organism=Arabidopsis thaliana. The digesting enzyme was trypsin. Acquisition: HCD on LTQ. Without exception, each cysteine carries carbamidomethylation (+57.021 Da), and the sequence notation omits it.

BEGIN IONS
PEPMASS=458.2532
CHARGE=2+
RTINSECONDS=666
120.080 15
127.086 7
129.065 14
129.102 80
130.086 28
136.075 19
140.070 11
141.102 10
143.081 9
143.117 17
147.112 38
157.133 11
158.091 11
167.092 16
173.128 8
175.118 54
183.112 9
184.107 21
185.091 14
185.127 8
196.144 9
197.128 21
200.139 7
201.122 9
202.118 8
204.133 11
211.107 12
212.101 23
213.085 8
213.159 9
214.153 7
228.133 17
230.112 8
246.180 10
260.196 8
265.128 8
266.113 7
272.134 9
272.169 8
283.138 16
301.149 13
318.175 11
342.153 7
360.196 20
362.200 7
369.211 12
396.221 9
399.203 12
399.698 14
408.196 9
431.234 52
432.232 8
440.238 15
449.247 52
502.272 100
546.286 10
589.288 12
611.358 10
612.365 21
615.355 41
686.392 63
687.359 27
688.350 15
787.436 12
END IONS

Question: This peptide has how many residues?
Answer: The peptide is 9 residues long.

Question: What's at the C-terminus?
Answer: Arginine [R].

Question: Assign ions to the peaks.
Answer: internal-AA (143.081); internal-AL-CO (157.133); y1-NH3 (158.091); y1 (175.118); internal-AL (185.127); a2 (202.118); b2-H2O (212.101); b2-NH3 (213.085); b2 (230.112); y2-NH3 (272.134); b3-H2O (283.138); b3 (301.149); y3 (360.196); b4-H2O (396.221); y4 (431.234); precursor-H2O^2+ (449.247); y5 (502.272); y6 (615.355); y7 (686.392); y8 (787.436)

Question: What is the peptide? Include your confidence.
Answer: {"QTALAAANR": "99%"}

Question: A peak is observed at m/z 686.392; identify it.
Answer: What appears at m/z 686.392 is y7, namely the last 7 residues (ALAAANR), charge 1+.